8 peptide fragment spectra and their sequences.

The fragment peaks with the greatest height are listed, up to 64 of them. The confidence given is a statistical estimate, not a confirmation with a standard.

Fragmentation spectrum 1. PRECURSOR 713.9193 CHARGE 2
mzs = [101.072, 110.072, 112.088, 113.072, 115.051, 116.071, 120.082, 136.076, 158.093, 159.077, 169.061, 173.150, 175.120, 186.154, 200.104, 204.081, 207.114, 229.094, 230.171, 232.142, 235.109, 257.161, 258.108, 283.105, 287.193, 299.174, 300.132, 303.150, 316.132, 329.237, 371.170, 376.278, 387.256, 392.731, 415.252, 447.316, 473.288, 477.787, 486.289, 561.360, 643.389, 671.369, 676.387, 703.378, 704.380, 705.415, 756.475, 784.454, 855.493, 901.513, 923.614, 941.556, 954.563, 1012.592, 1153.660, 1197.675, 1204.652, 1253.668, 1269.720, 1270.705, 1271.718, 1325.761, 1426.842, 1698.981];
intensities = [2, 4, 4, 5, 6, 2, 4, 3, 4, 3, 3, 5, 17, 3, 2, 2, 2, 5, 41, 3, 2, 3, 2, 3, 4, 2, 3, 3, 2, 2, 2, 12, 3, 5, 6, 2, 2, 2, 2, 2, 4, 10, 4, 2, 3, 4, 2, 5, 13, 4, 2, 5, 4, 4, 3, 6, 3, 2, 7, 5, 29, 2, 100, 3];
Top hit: [+229.1629]-GQAGQIAVAGAVR, probability 99%
Modifications: a TMT 6/10/11-plex tag on the N-terminus
Formula: C58[13C]4H108N19[15N]O18
Calculated mass: 1425.8255 Da
Protein match: Histidine ammonia-lyase (hutH, Q0K7C8)
Identified fragments:
| m/z | ion |
|---|---|
| 175.120 | y1 +R |
| 473.288 | y5 |
| 643.389 | y7 +AV |
| 756.475 | y8 +I |
| 941.556 | y10 +GQ |
| 1012.592 | y11 +A |
| 287.193 | b1 +[+229.1629]-G |
| 415.252 | b2 +Q |
| 486.289 | b3 +A |
| 671.369 | b5 +GQ |
| 784.454 | b6 +I |
| 855.493 | b7 +A |
| 954.563 | b8 +V |
| 1153.660 | b11 +AGA |
| 158.093 | y1-NH3 |
| 257.161 | y2-NH3 |
| 387.256 | a2 |
| 705.415 | parent-NH3++ |
| 1426.842 | parent |
| 200.104 | internal AGA |
| 299.174 | internal GQI |
| 101.072 | Imm-Q |
| 112.088 | Imm-R-NH3 |
| 230.171 | whole tag |

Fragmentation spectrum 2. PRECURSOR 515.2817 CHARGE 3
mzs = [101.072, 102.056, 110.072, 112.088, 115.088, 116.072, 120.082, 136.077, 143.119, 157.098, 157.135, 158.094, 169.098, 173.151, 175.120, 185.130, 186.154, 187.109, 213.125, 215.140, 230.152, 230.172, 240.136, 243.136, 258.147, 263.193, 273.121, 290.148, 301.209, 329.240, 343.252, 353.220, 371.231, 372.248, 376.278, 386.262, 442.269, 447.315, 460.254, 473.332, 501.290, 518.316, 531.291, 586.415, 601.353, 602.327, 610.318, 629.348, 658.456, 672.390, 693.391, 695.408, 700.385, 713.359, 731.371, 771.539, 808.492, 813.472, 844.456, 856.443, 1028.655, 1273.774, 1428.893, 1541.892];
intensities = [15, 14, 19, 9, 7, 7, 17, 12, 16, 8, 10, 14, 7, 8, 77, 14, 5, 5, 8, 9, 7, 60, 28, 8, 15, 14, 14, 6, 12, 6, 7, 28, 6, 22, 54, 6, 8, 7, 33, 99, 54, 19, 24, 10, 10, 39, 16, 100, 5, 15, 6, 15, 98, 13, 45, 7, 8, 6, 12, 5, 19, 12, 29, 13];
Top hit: [+229.1629]-AAEQAIEAAGIDR, probability 99%
Modifications: a TMT 6/10/11-plex tag on the N-terminus
Formula: C62[13C]4H111N18[15N]O23
Calculated mass: 1542.8205 Da
Protein match: Beta-ketoacyl-[acyl-carrier-protein] synthase III (fabH, Q0K8L9)
Identified fragments:
| m/z | ion |
|---|---|
| 175.120 | y1 +R |
| 290.148 | y2 +D |
| 460.254 | y4 +GI |
| 531.291 | y5 +A |
| 602.327 | y6 +A |
| 731.371 | y7 +E |
| 844.456 | y8 +I |
| 301.209 | b1 +[+229.1629]-A |
| 372.248 | b2 +A |
| 501.290 | b3 +E |
| 629.348 | b4 +Q |
| 700.385 | b5 +A |
| 813.472 | b6 +I |
| 158.094 | y1-NH3 |
| 273.121 | y2-NH3 |
| 713.359 | y7-H2O |
| 601.353 | a4 |
| 672.390 | a5 |
| 157.135 | internal AI-CO |
| 185.130 | internal AI |
| 215.140 | internal IE-CO |
| 243.136 | internal IE |
| 101.072 | Imm-Q |
| 102.056 | Imm-E |
| 112.088 | Imm-R-NH3 |
| 230.172 | whole tag |

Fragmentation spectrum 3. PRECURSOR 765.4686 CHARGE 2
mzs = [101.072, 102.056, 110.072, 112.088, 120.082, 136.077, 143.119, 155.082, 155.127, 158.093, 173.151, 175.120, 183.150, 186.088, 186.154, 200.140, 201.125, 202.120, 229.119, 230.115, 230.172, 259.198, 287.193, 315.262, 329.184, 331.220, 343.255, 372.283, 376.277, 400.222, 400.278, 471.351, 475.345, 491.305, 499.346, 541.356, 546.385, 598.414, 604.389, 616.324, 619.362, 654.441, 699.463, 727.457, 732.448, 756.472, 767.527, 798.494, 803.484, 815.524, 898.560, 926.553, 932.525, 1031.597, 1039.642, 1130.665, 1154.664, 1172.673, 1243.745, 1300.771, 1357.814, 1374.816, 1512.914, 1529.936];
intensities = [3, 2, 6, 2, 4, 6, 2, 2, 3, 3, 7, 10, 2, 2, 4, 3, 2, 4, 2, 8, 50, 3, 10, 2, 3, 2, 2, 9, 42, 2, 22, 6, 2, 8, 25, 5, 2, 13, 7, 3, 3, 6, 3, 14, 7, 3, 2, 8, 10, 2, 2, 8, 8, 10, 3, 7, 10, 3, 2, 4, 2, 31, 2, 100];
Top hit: [+229.1629]-GLVVEAQLDK[+229.1629], probability 99%
Modifications: a TMT 6/10/11-plex tag on the N-terminus and a TMT 6/10/11-plex tag on K10
Formula: C63[13C]8H122N14[15N]2O20
Calculated mass: 1528.9230 Da
Protein match: Translation initiation factor IF-2 (infB, Q0K9B9)
Identified fragments:
| m/z | ion |
|---|---|
| 376.277 | y1 +K[+229.1629] |
| 491.305 | y2 +D |
| 604.389 | y3 +L |
| 732.448 | y4 +Q |
| 803.484 | y5 +A |
| 932.525 | y6 +E |
| 1031.597 | y7 +V |
| 1130.665 | y8 +V |
| 1243.745 | y9 +L |
| 287.193 | b1 +[+229.1629]-G |
| 400.278 | b2 +L |
| 499.346 | b3 +V |
| 598.414 | b4 +V |
| 727.457 | b5 +E |
| 798.494 | b6 +A |
| 926.553 | b7 +Q |
| 1039.642 | b8 +L |
| 1154.664 | b9 +D |
| 259.198 | a1 |
| 372.283 | a2 |
| 471.351 | a3 |
| 699.463 | a5 |
| 898.560 | a7 |
| 756.472 | parent-H2O++ |
| 1529.936 | parent |
| 201.125 | internal VE-CO |
| 229.119 | internal VE |
| 101.072 | Imm-Q |
| 102.056 | Imm-E |
| 230.172 | whole tag |

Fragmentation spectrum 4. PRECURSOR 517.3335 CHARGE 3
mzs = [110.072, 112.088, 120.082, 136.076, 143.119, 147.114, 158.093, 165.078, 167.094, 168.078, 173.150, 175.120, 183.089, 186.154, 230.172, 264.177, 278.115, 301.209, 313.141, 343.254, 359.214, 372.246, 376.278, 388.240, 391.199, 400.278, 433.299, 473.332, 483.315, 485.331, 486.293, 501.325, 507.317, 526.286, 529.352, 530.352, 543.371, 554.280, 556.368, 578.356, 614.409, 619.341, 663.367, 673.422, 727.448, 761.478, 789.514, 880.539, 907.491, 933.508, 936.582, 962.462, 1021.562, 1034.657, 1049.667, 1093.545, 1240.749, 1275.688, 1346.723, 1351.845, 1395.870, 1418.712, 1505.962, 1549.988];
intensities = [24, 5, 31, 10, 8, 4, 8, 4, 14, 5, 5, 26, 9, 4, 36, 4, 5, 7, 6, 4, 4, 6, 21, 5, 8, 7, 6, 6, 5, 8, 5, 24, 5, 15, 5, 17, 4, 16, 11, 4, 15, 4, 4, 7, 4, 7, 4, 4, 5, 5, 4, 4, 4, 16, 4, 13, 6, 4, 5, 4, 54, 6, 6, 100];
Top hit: [+229.1629]-GTILFVGTK[+229.1629]R, probability 99%
Modifications: a TMT 6/10/11-plex tag on the N-terminus and a TMT 6/10/11-plex tag on K9
Formula: C66[13C]8H126N16[15N]2O17
Calculated mass: 1548.9757 Da
Protein match: Small ribosomal subunit protein uS2 (rpsB, Q0KA16)
Identified fragments:
| m/z | ion |
|---|---|
| 175.120 | y1 +R |
| 789.514 | y5 |
| 936.582 | y6 +F |
| 1049.667 | y7 +L |
| 388.240 | b2 +[+229.1629]-GT |
| 501.325 | b3 +I |
| 614.409 | b4 +L |
| 761.478 | b5 +F |
| 158.093 | y1-NH3 |
| 673.422 | y4-NH3 |
| 483.315 | b3-H2O |
| 473.332 | a3 |
| 1549.988 | parent |
| 112.088 | Imm-R-NH3 |
| 120.082 | Imm-F |
| 230.172 | whole tag |

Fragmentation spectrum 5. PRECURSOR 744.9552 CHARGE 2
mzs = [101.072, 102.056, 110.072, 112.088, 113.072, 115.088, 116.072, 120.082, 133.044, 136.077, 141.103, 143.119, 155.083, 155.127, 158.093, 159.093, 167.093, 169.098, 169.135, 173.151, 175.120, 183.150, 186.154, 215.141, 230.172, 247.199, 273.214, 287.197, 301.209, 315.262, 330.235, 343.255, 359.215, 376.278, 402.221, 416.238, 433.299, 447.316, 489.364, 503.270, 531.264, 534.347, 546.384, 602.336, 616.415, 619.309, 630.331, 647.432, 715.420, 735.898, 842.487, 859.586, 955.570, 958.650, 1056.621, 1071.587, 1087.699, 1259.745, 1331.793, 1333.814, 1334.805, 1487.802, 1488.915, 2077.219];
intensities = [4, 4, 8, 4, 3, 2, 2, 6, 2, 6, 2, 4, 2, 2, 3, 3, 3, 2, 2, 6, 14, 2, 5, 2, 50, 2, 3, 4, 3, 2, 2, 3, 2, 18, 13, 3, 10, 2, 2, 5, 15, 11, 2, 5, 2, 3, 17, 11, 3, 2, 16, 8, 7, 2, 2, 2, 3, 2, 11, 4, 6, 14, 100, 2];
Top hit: [+229.1629]-GDEVIVLTGK[+229.1629], probability 99%
Modifications: a TMT 6/10/11-plex tag on the N-terminus and a TMT 6/10/11-plex tag on K10
Formula: C61[13C]8H119N13[15N]2O20
Calculated mass: 1487.8965 Da
Protein match: Large ribosomal subunit protein uL24 (rplX, Q0K630)
Identified fragments:
| m/z | ion |
|---|---|
| 376.278 | y1 +K[+229.1629] |
| 433.299 | y2 +G |
| 534.347 | y3 +T |
| 647.432 | y4 +L |
| 859.586 | y6 +IV |
| 958.650 | y7 +V |
| 1087.699 | y8 +E |
| 402.221 | b2 +[+229.1629]-GD |
| 531.264 | b3 +E |
| 630.331 | b4 +V |
| 842.487 | b6 +IV |
| 955.570 | b7 +L |
| 1056.621 | b8 +T |
| 503.270 | a3 |
| 602.336 | a4 |
| 1488.915 | parent |
| 102.056 | Imm-E |
| 230.172 | whole tag |

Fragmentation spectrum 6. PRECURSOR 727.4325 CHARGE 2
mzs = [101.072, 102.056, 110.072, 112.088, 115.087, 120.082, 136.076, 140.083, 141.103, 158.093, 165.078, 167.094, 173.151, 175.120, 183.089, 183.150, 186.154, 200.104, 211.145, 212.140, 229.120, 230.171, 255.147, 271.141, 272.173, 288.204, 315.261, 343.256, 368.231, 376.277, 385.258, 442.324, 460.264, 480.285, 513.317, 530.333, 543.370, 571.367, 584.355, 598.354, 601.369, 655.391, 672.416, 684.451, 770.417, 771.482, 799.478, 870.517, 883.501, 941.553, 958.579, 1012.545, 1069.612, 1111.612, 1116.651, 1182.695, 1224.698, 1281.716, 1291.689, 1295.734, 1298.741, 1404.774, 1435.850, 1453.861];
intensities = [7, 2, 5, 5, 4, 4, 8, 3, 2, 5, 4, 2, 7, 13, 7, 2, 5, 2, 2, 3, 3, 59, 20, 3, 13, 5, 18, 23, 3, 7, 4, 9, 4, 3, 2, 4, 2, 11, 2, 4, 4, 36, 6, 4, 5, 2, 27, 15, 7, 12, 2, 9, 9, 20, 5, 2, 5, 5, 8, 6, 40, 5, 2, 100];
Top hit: [+229.1629]-IVELDAAQLPR, probability 99%
Modifications: a TMT 6/10/11-plex tag on the N-terminus
Formula: C62[13C]4H113N16[15N]O19
Calculated mass: 1452.8503 Da
Protein match: Lipoprotein (H16_A0813, Q0KDG1)
Identified fragments:
| m/z | ion |
|---|---|
| 175.120 | y1 +R |
| 272.173 | y2 +P |
| 385.258 | y3 +L |
| 513.317 | y4 +Q |
| 584.355 | y5 +A |
| 655.391 | y6 +A |
| 770.417 | y7 +D |
| 883.501 | y8 +L |
| 1012.545 | y9 +E |
| 1111.612 | y10 +V |
| 343.256 | b1 +[+229.1629]-I |
| 442.324 | b2 +V |
| 571.367 | b3 +E |
| 684.451 | b4 +L |
| 799.478 | b5 +D |
| 870.517 | b6 +A |
| 941.553 | b7 +A |
| 1069.612 | b8 +Q |
| 1182.695 | b9 +L |
| 158.093 | y1-NH3 |
| 255.147 | y2-NH3 |
| 368.231 | y3-NH3 |
| 315.261 | a1 |
| 543.370 | a3 |
| 771.482 | a5 |
| 1453.861 | parent |
| 183.150 | internal LP-CO |
| 200.104 | internal AQ |
| 211.145 | internal LP |
| 229.120 | internal VE |
| 271.141 | internal AAQ |
| 101.072 | Imm-Q |
| 102.056 | Imm-E |
| 112.088 | Imm-R-NH3 |
| 230.171 | whole tag |

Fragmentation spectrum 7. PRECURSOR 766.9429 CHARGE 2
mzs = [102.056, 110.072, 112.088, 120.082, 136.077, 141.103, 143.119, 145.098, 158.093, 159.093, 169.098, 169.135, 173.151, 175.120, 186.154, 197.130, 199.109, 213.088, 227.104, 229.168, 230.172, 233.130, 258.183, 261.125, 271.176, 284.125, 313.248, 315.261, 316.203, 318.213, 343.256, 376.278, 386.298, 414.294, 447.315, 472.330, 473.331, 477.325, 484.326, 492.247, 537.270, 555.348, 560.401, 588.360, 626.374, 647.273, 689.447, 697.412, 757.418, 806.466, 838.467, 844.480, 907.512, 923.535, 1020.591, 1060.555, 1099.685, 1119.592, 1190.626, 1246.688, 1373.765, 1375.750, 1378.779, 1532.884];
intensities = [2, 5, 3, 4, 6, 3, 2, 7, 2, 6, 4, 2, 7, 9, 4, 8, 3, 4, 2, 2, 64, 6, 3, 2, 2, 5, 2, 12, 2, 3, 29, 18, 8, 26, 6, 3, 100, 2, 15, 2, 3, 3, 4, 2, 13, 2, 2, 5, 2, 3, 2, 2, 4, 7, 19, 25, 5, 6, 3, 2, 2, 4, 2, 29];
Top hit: [+229.1629]-LAPDAFTDPK[+229.1629], probability 99%
Modifications: a TMT 6/10/11-plex tag on the N-terminus and a TMT 6/10/11-plex tag on K10
Formula: C65[13C]8H115N13[15N]2O20
Calculated mass: 1531.8652 Da
Protein match: GYD domain-containing protein (H16_A1281, Q0KC50)
Identified fragments:
| m/z | ion |
|---|---|
| 376.278 | y1 +K[+229.1629] |
| 473.331 | y2 +P |
| 588.360 | y3 +D |
| 907.512 | y6 +AFT |
| 1119.592 | y8 +PD |
| 1190.626 | y9 +A |
| 343.256 | b1 +[+229.1629]-L |
| 414.294 | b2 +A |
| 626.374 | b4 +PD |
| 697.412 | b5 +A |
| 844.480 | b6 +F |
| 1060.555 | b8 +TD |
| 315.261 | a1 |
| 386.298 | a2 |
| 1532.884 | parent |
| 141.103 | internal AP-CO |
| 169.098 | internal AP |
| 213.088 | internal PD |
| 284.125 | internal APD |
| 647.273 | internal PDAFTD |
| 120.082 | Imm-F |
| 230.172 | whole tag |

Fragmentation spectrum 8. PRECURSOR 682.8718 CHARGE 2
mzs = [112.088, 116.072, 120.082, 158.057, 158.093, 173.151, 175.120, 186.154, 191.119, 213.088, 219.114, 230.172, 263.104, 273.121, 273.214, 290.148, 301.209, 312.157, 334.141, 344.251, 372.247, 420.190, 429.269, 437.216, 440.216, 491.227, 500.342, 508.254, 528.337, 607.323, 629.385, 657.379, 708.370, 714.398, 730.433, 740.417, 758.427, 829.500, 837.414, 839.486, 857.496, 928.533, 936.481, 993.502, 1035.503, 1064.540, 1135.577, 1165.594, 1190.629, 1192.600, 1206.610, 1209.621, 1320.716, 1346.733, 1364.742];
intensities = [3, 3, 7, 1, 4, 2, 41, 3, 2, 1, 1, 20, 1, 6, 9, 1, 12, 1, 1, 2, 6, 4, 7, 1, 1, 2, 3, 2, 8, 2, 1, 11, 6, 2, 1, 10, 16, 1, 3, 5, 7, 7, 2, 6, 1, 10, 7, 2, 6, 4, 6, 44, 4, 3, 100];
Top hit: [+229.1629]-AAGVETVAFDR, probability 99%
Modifications: a TMT 6/10/11-plex tag on the N-terminus
Formula: C57[13C]4H98N15[15N]O19
Calculated mass: 1363.7299 Da
Protein match: Large ribosomal subunit protein uL18 (rplR, Q0K635)
Identified fragments:
| m/z | ion |
|---|---|
| 175.120 | y1 +R |
| 290.148 | y2 +D |
| 437.216 | y3 +F |
| 508.254 | y4 +A |
| 607.323 | y5 +V |
| 708.370 | y6 +T |
| 837.414 | y7 +E |
| 936.481 | y8 +V |
| 993.502 | y9 +G |
| 1064.540 | y10 +A |
| 301.209 | b1 +[+229.1629]-A |
| 372.247 | b2 +A |
| 429.269 | b3 +G |
| 528.337 | b4 +V |
| 657.379 | b5 +E |
| 758.427 | b6 +T |
| 857.496 | b7 +V |
| 928.533 | b8 +A |
| 1190.629 | b10 +FD |
| 158.093 | y1-NH3 |
| 273.121 | y2-NH3 |
| 420.190 | y3-NH3 |
| 491.227 | y4-NH3 |
| 740.417 | b6-H2O |
| 839.486 | b7-H2O |
| 273.214 | a1 |
| 344.251 | a2 |
| 500.342 | a4 |
| 629.385 | a5 |
| 730.433 | a6 |
| 829.500 | a7 |
| 1364.742 | parent |
| 191.119 | internal AF-CO |
| 219.114 | internal AF |
| 263.104 | internal FD |
| 334.141 | internal AFD |
| 112.088 | Imm-R-NH3 |
| 120.082 | Imm-F |
| 230.172 | whole tag |

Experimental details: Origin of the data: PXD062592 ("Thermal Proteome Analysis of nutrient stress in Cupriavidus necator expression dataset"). The sample was prepared from Cupriavidus necator H16. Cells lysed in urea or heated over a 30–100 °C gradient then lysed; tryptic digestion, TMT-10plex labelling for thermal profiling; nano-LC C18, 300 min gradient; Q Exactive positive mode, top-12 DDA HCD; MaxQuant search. Peptides were generated by digestion with trypsin. Spectra were acquired on Q Exactive. Fragment m/z values are singly charged equivalents where a charge could be assigned, and as recorded otherwise.